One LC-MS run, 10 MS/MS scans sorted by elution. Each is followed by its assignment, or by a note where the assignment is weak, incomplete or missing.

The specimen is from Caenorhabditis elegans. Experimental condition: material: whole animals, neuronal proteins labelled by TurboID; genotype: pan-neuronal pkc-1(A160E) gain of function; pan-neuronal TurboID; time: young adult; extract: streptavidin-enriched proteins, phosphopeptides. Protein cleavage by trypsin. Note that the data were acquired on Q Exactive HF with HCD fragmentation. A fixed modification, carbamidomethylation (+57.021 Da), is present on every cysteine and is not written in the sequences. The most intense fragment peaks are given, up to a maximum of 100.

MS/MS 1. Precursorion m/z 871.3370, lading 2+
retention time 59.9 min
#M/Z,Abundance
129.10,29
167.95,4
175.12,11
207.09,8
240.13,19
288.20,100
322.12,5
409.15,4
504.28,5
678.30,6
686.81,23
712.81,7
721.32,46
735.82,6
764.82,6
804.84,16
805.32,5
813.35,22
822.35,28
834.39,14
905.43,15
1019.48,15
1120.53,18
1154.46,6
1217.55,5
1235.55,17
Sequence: DSS(+79.97)HDTNASNETDIR
Reliability: likely
Other candidates: DS(+79.97)SHDTNASNETDIR - unlikely
Assignments (first sequence):
* 175.12 = y1
* 288.20 = y2
* 409.15 = b4-H3PO4
* 504.28 = y4
* 678.30 = y12-NH3++
* 686.81 = y12++
* 721.32 = y13-H3PO4++
* 805.32 = y14-NH3++
* 822.35 = p-H3PO4++
* 834.39 = y7
* 905.43 = y8
* 1019.48 = y9
* 1120.53 = y10
* 1217.55 = y11-H2O
* 1235.55 = y11

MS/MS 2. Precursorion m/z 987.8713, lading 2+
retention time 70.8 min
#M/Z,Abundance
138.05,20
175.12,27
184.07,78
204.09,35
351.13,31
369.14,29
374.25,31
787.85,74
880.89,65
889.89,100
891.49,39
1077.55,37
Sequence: FGS(+79.97)S(+79.97)DDEGETETSVAKR
Reliability: probable
Share of listed intensity explained: 24%
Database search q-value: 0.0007
Order not shown by the fragments: F1-E7, G8-E9, T10-V14, A15-K16
Assignments:
* 175.12 = y1
* 374.25 = y3
* 891.49 = y8
* 1077.55 = y10

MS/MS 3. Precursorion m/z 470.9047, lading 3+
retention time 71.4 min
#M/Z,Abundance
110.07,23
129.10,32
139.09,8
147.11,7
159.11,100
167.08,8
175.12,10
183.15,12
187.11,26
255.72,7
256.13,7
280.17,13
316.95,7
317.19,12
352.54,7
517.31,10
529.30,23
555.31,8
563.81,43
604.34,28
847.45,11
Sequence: SVS(+79.97)PIDKSSLAAR
Reliability: confident
Share of listed intensity explained: 67%
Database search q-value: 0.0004
Order not shown by the fragments: S1-V2, P4-I5, D6-K7, S9-L10
Assignments:
* 159.11 = a2
* 175.12 = y1
* 187.11 = b2
* 256.13 = b3-H3PO4
* 317.19 = y3
* 517.31 = y5
* 529.30 = y10++
* 563.81 = y11-H3PO4++
* 604.34 = y6
* 847.45 = y8

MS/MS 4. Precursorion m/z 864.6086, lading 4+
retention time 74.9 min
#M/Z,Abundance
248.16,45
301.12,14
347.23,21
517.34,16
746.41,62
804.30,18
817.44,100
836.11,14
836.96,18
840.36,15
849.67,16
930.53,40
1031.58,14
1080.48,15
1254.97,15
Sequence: unidentified

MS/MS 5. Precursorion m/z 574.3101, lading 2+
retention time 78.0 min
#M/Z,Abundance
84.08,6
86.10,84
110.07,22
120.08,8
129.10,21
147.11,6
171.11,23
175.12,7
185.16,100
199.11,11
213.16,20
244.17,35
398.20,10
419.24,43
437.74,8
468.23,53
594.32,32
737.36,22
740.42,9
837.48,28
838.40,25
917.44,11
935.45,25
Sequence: VIPTAQLT(+79.97)PK
Reliability: confident
Share of listed intensity explained: 83%
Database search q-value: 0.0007
Order not shown by the fragments: V1-I2, A5-T8
Assignments:
* 84.08 = imm(K-NH3)
* 86.10 = imm(L/I)
* 129.10 = y1-H2O
* 147.11 = y1
* 171.11 = int. PT-CO
* 185.16 = a2
* 199.11 = int. PT
* 213.16 = b2
* 244.17 = y2
* 398.20 = int. PTAQ
* 419.24 = y8-H3PO4++
* 468.23 = y8++
* 737.36 = y6
* 740.42 = y7-H3PO4
* 837.48 = y8-H3PO4
* 838.40 = y7
* 917.44 = y8-H2O

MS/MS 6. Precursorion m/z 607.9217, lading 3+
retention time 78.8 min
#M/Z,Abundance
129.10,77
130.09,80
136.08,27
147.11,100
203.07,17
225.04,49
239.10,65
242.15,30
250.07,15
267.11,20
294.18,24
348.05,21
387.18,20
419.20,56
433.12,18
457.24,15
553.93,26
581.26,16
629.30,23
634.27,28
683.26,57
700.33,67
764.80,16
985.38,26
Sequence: RM(+15.99)T(+79.97)IEEEHAGDYFK
Reliability: confident
Share of listed intensity explained: 71%
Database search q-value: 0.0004
Order not shown by the fragments: R1-E7, G10-D11
Assignments:
* 129.10 = y1-H2O
* 130.09 = y1-NH3
* 136.08 = imm(Y)
* 147.11 = y1
* 267.11 = int. EH
* 294.18 = y2
* 387.18 = b3-H3PO4
* 419.20 = y7++
* 457.24 = y3
* 629.30 = y5
* 634.27 = b11-H3PO4++
* 683.26 = b11++
* 700.33 = y6
* 764.80 = b12++
* 985.38 = b7

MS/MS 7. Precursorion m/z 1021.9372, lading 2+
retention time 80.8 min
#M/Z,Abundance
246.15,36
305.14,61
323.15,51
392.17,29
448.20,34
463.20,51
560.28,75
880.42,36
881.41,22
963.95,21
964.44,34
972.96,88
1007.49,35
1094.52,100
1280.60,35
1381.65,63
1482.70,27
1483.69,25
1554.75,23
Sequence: NAHS(+79.97)ATTWSGQYVGGAEAR
Reliability: confident
Share of listed intensity explained: 81%
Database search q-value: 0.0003
Order not shown by the fragments: N1-H3, S4-A5, G10-V13, G14-E17, A18-R19
Assignments:
* 246.15 = y2
* 305.14 = b3-H2O
* 323.15 = b3
* 392.17 = b4-H3PO4
* 463.20 = b5-H3PO4
* 560.28 = y6
* 880.42 = y17-H3PO4++
* 972.96 = p-H3PO4++
* 1007.49 = y10
* 1094.52 = y11
* 1280.60 = y12
* 1381.65 = y13
* 1482.70 = y14

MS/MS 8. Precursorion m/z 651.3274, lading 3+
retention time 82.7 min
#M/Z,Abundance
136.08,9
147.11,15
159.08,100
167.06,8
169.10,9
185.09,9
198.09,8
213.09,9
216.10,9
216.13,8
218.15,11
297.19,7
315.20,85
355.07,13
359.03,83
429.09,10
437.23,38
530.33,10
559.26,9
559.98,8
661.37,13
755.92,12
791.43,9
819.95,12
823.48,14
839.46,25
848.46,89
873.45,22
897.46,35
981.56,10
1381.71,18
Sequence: SAGGAVLRS(+79.97)SLPDMSKPAK
Reliability: possible
Other candidates: SAGGAVLRSS(+79.97)LPDMSKPAK - possible
Assignments (first sequence):
* 147.11 = y1
* 159.08 = b2
* 169.10 = int. PA
* 185.09 = int. PD-CO
* 198.09 = b3-H2O
* 213.09 = int. PD
* 216.10 = b3
* 216.13 = int. SK
* 218.15 = y2
* 297.19 = y3-H2O
* 315.20 = y3
* 437.23 = y8++
* 530.33 = y5
* 661.37 = y6
* 755.92 = y14-H3PO4++
* 819.95 = y16-H3PO4++
* 848.46 = y17-H3PO4++
* 873.45 = y8
* 897.46 = y17++
* 981.56 = b11-H3PO4

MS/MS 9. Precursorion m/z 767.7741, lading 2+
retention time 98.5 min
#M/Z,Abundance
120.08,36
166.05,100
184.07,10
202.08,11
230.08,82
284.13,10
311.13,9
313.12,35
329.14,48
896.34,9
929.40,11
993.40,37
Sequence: NDVDPGNLS(+79.97)DDFM(+15.99)
Reliability: confident
Share of listed intensity explained: 92%
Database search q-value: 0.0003
Order not shown by the fragments: N1-D2, D4-D11
Assignments:
* 120.08 = imm(F)
* 166.05 = y1
* 202.08 = a2
* 230.08 = b2
* 311.13 = b3-H2O
* 313.12 = y2
* 329.14 = b3
* 896.34 = y8-H3PO4
* 993.40 = y9-H3PO4

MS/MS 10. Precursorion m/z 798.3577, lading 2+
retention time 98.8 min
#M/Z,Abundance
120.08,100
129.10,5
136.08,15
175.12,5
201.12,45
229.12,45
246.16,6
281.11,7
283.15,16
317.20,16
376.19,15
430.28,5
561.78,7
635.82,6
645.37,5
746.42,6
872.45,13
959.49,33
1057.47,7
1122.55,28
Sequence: DIFYSGS(+79.97)TTNIAAR
Reliability: likely
Other candidates: DIFYS(+79.97)GSTTNIAAR - unlikely; DIFYSGST(+79.97)TNIAAR - unlikely
Assignments (first sequence):
* 120.08 = imm(F)
* 136.08 = imm(Y)
* 175.12 = y1
* 201.12 = a2
* 229.12 = b2
* 246.16 = y2
* 317.20 = y3
* 376.19 = b3
* 430.28 = y4
* 561.78 = y11-H3PO4++
* 645.37 = y6
* 746.42 = y7
* 872.45 = y9-H3PO4
* 959.49 = y10-H3PO4
* 1057.47 = y10
* 1122.55 = y11-H3PO4